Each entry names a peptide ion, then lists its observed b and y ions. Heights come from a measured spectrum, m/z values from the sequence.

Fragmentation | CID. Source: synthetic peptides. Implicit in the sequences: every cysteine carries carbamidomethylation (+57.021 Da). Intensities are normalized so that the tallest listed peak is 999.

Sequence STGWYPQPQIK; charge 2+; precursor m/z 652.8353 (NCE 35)
355.713 10 y6 2+
388.255 20 y3
432.188 120 b4
437.245 30 y7 2+
485.308 250 y4
530.285 20 y8 2+
558.795 140 y9 2+
595.251 330 b5
613.367 20 y5
692.304 10 b6
710.420 999 y6
820.362 130 b7
873.483 460 y7
1045.474 20 b9
1059.562 20 y8
1116.584 40 y9
1158.558 80 b10

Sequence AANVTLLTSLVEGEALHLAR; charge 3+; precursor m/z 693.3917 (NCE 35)
257.124 30 b3
356.193 60 b4
457.241 30 b5
496.299 20 y4
498.267 10 y9 2+
547.801 30 y10 2+
570.325 40 b6
604.343 20 y11 2+
647.859 70 y12 2+
683.409 20 b7
698.383 60 y13 2+
754.925 370 y14 2+
784.456 20 b8
811.467 310 y15 2+
861.991 999 y16 2+
866.484 20 y8
911.525 170 y17 2+
968.547 240 y18 2+
995.527 20 y9

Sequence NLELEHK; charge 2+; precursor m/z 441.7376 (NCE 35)
147.113 30 y1
228.134 270 b2
284.172 90 y2
328.174 20 y5 2+
357.177 150 b3
368.685 30 b6 2+
384.716 230 y6 2+
413.214 400 y3
470.261 30 b4
526.298 300 y4
599.304 30 b5
655.341 999 y5
736.362 100 b6
768.425 30 y6

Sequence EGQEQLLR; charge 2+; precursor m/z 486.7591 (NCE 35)
175.119 729 y1
288.203 999 y2
315.130 20 b3
393.727 140 y6 2+
401.287 919 y3
422.238 20 y7 2+
444.173 50 b4
529.346 500 y4
572.231 30 b5
658.388 370 y5
685.315 60 b6
786.447 10 y6
798.399 120 b7
843.468 10 y7

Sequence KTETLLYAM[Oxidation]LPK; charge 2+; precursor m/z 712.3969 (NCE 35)
230.150 73 b2
244.166 268 y2
343.708 49 b6 2+
357.250 122 y3
359.193 97 b3
425.239 73 b7 2+
426.238 24 y7 2+
460.240 49 b4
504.285 195 y4
534.276 49 b9 2+
573.324 341 b5
575.322 536 y5
590.818 49 b10 2+
597.826 49 y10 2+
639.344 97 b11 2+
648.349 244 y11 2+
686.408 560 b6
738.385 975 y6
849.472 341 b7
851.470 999 y7
920.509 171 b8
964.554 292 y8
1065.601 414 y9
1067.544 171 b9
1180.628 487 b10
1194.644 366 y10
1277.681 146 b11
1295.692 755 y11

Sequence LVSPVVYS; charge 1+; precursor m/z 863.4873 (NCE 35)
368.182 10 y3
397.245 20 b4
496.313 140 b5
564.303 400 y5
595.381 480 b6
651.335 250 y6
750.403 20 y7
758.445 999 b7

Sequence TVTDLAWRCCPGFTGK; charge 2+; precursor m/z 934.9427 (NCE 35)
302.171 25 b3
305.182 49 y3
417.198 62 b4
452.250 74 y4
463.697 25 y8 2+
472.253 37 b8 2+
509.272 37 y5
530.282 25 b5
541.747 25 y9 2+
552.269 25 b9 2+
601.319 49 b6
606.325 579 y6
632.284 49 b10 2+
634.787 25 y10 2+
670.305 111 y11 2+
680.810 62 b11 2+
709.321 49 b12 2+
726.847 999 y12 2+
766.355 99 y7
782.855 62 b13 2+
784.361 160 y13 2+
787.398 160 b7
833.379 111 b14 2+
834.885 666 y14 2+
861.890 123 b15 2+
884.419 86 y15 2+
926.386 752 y8
943.500 185 b8
1082.487 321 y9
1103.530 160 b9
1263.561 728 b10
1268.566 419 y10
1339.603 222 y11
1360.614 25 b11
1417.635 99 b12
1452.688 86 y12
1564.703 284 b13
1567.714 25 y13
1665.751 173 b14
1668.762 49 y14
1722.773 49 b15

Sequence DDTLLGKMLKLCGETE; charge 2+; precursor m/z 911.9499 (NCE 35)
332.109 140 b3
435.172 30 y4
445.193 150 b4
494.263 10 b9 2+
540.757 110 y9 2+
558.277 270 b5
595.203 190 y5
604.804 30 y10 2+
614.852 40 b11 2+
615.298 120 b6
633.315 80 y11 2+
689.857 270 y12 2+
694.867 50 b12 2+
708.287 290 y6
723.378 190 b13 2+
743.393 100 b7
746.399 200 y13 2+
787.899 270 b14 2+
796.923 999 y14 2+
836.382 739 y7
838.423 320 b15 2+
854.436 420 y15 2+
874.434 410 b8
949.466 370 y8
987.518 559 b9
1080.506 699 y9
1115.613 300 b10
1208.601 250 y10
1228.697 440 b11
1265.623 919 y11
1378.707 210 y12
1388.728 130 b12
1445.749 30 b13
1491.791 30 y13
1574.792 50 b14

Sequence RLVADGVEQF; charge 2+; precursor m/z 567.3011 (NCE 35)
166.086 40 y1
270.192 20 b2
278.166 10 b5 2+
294.145 160 y2
356.211 120 b7 2+
369.261 170 b3
420.732 330 b8 2+
423.187 170 y3
440.298 140 b4
484.762 480 b9 2+
522.256 20 y4
555.325 110 b5
579.277 40 y5
612.346 110 b6
694.304 90 y6
711.415 999 b7
765.341 120 y7
840.457 609 b8
864.410 20 y8
968.516 380 b9